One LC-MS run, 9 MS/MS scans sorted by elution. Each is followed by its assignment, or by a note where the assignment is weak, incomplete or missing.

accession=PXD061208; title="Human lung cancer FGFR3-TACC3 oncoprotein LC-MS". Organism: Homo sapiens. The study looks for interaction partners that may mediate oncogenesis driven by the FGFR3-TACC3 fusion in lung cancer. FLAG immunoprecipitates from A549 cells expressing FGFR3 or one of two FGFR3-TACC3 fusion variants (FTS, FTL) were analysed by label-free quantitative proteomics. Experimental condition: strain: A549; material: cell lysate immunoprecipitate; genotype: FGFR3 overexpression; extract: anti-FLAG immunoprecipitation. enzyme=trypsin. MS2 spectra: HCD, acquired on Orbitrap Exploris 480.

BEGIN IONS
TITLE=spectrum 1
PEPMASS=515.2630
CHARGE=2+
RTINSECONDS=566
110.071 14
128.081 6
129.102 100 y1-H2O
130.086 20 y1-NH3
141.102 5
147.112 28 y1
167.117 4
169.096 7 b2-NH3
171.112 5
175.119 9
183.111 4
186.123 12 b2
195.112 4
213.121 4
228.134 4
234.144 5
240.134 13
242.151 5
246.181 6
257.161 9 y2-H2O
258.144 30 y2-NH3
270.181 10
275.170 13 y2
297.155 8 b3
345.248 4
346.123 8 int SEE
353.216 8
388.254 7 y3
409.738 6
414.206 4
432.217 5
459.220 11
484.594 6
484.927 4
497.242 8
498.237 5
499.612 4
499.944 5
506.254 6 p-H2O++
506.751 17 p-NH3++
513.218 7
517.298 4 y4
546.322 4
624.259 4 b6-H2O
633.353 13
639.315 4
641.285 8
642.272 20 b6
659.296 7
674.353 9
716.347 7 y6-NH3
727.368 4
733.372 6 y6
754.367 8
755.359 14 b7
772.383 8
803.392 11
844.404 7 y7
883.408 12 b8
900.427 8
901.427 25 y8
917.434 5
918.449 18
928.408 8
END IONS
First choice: KGQ(-17.03)SEEIQK (0.70); alternatively something else (0.30)
Measured neutral mass: 1028.511 Da

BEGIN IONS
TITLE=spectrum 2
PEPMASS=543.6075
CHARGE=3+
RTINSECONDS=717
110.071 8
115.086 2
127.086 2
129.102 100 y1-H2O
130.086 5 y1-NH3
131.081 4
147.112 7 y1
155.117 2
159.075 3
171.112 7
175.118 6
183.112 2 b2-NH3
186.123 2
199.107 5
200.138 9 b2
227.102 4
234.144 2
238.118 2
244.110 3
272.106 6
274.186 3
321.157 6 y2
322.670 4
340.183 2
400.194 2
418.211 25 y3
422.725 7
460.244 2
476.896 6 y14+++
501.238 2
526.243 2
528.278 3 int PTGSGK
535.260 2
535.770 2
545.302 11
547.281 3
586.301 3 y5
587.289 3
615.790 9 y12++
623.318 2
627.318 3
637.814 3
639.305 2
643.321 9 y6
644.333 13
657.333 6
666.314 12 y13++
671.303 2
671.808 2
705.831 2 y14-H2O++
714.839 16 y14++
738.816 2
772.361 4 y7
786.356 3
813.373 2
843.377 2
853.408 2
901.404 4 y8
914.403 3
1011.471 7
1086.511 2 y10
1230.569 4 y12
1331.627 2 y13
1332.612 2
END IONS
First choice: AKPTGSGKEEGPAPC[+71.0371]K with an M+1 precursor (0.90)
Protein's organism: Homo sapiens; Measured neutral mass: 1627.801 Da (M+1 peak)

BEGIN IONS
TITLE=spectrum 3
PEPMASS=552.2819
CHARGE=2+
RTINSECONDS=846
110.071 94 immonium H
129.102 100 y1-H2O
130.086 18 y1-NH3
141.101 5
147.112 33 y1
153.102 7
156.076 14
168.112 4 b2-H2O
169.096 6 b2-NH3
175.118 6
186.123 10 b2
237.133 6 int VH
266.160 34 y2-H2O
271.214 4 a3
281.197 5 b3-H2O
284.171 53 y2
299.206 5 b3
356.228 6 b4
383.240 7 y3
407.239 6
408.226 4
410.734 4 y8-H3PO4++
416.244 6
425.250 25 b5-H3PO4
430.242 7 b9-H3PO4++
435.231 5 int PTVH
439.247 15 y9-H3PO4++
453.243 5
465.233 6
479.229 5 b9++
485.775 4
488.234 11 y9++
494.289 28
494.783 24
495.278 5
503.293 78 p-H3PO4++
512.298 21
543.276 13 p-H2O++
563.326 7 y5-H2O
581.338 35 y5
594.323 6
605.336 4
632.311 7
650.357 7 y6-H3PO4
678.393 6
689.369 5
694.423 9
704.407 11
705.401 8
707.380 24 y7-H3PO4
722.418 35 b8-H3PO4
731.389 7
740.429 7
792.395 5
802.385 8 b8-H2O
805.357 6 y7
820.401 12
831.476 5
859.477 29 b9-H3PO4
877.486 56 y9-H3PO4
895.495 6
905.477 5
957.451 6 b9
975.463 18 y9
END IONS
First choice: KGLGS(+79.97)PTVHK (0.99)
Cleavages seen: 8 of 9; Protein's organism: Homo sapiens; Measured neutral mass: 1102.549 Da; Residues the ladder does not order: P6-T7

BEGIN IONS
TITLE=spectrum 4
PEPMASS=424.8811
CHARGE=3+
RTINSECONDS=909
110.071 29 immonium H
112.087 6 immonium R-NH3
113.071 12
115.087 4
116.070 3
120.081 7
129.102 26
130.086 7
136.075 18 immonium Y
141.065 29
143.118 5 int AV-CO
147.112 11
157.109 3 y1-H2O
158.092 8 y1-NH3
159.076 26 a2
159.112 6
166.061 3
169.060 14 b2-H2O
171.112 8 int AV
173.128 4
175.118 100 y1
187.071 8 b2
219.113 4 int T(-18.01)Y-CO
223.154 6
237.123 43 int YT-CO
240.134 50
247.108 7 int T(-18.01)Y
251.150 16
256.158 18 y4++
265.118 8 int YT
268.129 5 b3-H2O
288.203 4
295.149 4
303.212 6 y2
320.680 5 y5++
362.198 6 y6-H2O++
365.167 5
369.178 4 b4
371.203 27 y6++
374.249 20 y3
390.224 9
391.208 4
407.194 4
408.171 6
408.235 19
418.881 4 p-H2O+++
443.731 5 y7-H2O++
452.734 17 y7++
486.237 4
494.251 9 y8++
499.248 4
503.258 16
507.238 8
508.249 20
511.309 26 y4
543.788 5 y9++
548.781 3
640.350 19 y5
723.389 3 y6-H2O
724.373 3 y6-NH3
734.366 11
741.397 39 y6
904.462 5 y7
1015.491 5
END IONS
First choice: DAVT(-18.01)YTEHAKR (0.50); alternatively D(-18.01)AVTYTEHAKR (0.25); alternatively something else (0.25)
Measured neutral mass: 1271.621 Da

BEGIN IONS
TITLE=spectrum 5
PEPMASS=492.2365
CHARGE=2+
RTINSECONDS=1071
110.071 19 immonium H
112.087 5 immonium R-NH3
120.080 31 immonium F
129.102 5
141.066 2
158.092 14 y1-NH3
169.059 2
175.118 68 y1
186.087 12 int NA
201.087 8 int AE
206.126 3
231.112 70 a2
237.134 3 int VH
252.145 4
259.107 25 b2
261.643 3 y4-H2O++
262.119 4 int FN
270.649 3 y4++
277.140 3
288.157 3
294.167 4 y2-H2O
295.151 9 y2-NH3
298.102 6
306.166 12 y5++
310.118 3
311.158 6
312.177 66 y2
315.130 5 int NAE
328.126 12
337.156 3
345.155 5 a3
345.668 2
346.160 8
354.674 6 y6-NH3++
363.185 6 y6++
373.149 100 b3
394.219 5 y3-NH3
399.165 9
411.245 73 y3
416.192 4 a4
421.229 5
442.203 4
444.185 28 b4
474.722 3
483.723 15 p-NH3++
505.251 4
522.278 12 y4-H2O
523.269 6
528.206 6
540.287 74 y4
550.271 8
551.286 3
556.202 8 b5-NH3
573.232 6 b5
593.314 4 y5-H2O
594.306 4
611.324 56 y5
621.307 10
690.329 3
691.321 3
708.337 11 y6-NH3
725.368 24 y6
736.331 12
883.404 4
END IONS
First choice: (-18.01)-EFNAEVHR (0.75); alternatively something else (0.25)
Measured neutral mass: 982.458 Da

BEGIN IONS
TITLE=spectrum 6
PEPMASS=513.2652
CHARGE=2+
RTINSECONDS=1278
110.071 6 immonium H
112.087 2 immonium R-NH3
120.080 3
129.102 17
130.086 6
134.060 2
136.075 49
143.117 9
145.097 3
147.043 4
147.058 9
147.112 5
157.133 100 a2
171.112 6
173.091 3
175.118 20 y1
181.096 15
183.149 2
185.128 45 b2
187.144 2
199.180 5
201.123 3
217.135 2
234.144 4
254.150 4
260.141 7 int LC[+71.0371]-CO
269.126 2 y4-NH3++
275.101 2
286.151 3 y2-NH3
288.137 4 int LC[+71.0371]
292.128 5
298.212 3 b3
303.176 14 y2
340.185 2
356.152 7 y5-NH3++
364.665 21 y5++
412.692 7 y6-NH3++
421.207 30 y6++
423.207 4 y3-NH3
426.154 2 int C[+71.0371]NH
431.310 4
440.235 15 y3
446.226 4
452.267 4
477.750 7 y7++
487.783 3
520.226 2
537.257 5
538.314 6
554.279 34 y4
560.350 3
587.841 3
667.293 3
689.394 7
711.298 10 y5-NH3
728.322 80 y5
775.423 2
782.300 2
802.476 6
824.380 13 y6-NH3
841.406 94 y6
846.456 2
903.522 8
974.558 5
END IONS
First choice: AILC[+71.0371]NHQR (0.90)
Measured neutral mass: 1024.516 Da

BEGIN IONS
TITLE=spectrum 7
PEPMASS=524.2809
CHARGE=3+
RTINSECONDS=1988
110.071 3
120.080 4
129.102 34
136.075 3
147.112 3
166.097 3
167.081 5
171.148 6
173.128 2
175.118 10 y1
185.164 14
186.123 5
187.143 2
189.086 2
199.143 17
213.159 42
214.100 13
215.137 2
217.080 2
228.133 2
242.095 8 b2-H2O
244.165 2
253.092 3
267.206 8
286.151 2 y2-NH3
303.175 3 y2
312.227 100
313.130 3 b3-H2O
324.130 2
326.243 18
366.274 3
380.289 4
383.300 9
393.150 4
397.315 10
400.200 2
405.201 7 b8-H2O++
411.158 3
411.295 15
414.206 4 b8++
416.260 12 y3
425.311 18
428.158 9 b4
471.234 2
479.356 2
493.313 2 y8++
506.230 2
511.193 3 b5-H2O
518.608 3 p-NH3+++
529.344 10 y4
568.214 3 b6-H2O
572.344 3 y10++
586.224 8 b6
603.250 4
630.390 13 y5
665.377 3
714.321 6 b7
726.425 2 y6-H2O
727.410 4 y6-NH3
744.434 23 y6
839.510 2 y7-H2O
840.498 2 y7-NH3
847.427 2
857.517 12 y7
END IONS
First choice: QMAD(-18.01)TGKLNTLLQR (0.45); alternatively something else (0.55)
Measured neutral mass: 1569.821 Da

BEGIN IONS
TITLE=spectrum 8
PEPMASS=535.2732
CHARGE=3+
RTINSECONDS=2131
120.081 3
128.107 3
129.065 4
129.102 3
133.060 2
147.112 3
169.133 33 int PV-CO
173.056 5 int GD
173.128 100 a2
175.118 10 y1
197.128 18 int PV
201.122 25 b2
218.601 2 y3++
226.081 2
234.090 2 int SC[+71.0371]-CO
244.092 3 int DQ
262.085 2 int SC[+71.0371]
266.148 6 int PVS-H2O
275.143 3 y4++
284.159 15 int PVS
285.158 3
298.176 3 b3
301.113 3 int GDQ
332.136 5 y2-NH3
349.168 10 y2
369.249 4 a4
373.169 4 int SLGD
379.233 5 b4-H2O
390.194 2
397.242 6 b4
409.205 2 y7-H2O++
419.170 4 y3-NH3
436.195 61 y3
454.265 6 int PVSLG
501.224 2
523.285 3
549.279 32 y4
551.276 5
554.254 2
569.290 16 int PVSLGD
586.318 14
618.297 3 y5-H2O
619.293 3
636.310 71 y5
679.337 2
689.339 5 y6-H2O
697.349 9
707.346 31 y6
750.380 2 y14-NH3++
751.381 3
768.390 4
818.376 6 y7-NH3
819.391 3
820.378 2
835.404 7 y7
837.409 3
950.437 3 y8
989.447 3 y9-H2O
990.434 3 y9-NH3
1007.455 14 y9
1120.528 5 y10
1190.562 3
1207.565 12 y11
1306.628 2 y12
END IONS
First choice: SLPVSLGDQASISC[+71.0371]R (0.90)
Measured neutral mass: 1602.798 Da

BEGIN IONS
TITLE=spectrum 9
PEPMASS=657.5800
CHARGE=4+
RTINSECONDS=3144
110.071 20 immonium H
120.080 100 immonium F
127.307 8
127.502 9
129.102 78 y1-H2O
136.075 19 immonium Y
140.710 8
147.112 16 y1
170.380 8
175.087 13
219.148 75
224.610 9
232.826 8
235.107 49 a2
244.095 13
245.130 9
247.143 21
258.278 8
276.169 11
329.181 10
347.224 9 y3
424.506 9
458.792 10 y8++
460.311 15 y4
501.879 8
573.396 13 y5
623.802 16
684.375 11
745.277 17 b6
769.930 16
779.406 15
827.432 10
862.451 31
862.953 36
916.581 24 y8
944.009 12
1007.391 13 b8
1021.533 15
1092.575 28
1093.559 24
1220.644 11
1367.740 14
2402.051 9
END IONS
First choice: DFSEHEFDPDSYKIPFVILSLK with an M+1 precursor (0.90)
Cleavages seen: 7 of 21; Protein's organism: Homo sapiens; Measured neutral mass: 2626.291 Da (M+1 peak); Residues the ladder does not order: D1-E6, F7-D8, P9-I14, P15-V17, S20-L21